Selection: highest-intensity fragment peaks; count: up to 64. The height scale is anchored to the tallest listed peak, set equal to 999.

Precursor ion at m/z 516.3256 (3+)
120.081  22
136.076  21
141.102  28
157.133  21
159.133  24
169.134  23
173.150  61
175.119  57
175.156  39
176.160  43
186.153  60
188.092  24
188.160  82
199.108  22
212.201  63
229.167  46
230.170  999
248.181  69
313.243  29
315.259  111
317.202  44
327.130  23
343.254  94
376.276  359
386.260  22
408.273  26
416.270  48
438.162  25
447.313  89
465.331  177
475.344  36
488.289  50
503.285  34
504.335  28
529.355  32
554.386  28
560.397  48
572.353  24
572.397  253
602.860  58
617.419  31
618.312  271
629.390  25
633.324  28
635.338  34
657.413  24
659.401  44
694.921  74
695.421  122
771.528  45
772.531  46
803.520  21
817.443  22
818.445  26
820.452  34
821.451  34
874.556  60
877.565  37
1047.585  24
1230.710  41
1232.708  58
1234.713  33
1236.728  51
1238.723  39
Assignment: [+229.1629]-IC[+57.0215]DK[+229.1629]PVK[+229.1629] - very high
PTMs: a TMT 6/10/11-plex tag on the N-terminus, carbamidomethylation on C2, a TMT 6/10/11-plex tag on K4 and a TMT 6/10/11-plex tag on K7; Molecular formula: C61[13C]12H126N13[15N]3O17S; Calculated mass: 1545.9521 Da; Bonds covered: 6 of 6; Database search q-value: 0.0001; Order not shown by the fragments: none
Peak identities: whole tag = 230.170, a1 = 315.259, b1 = 343.254, y1 = 376.276, y4 2+ = 465.331, y2 = 475.344, b4 2+ = 488.289, b2 = 503.285, y3-H2O = 554.386, y3 = 572.397, y6 2+ = 602.860, b3 = 618.312, int(C[+57.0215]DK[+229.1629]) = 633.324

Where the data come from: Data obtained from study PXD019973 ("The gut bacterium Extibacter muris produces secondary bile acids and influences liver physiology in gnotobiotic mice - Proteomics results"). The sample was sourced from Mus musculus. Sample conditions: material: liver. Proteolytic enzyme: trypsin. These spectra were measured on Q Exactive HF.